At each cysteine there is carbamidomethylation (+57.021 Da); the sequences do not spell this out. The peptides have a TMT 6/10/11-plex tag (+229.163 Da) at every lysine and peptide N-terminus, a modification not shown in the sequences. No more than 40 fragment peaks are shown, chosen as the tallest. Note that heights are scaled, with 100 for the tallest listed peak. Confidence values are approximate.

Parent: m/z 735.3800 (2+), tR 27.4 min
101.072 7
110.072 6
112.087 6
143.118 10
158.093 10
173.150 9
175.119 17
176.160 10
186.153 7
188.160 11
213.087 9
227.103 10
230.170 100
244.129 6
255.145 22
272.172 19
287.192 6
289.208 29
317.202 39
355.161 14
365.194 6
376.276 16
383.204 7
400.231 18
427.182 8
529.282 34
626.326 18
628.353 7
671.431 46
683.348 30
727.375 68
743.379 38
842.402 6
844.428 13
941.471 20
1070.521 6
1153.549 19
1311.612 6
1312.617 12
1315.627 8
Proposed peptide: SPDVDTPEQPR
How sure: firm
Modified residues: only the fixed ones
Elemental formula: C59[13C]4H101N16[15N]O23
Monoisotopic mass: 1468.7361 Da
Bond coverage: 9 of 10
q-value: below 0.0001
Taxon: Mus musculus
Neutral mass: 1468.745 Da
Order not fixed by the main ion series: P2-D3
Ions assigned: 230.170 (cleaved tag), 727.375 (y6), 317.202 (b1), 743.379 (b5), 529.282 (b3), 289.208 (a1), 255.145 (y2-NH3), 941.471 (b7), 272.172 (y2), 1153.549 (y10), 400.231 (y3), 626.326 (y5), 175.119 (y1), 355.161 (int(PEQ)), 844.428 (b6), 227.103 (int(PE)), 158.093 (y1-NH3), 213.087 (int(PD)), 427.182 (int(PDVD)), 628.353 (b4), 383.204 (y3-NH3), 101.072 (imm Q), 842.402 (y7), 112.087 (imm R-NH3), 1070.521 (b8)

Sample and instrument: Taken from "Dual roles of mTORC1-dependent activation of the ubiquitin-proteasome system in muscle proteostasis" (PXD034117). The sample was prepared from Mus musculus. Recorded for this sample: material: skeletal muscle. Protease: trypsin. What were the spectra measured on? Q Exactive HF.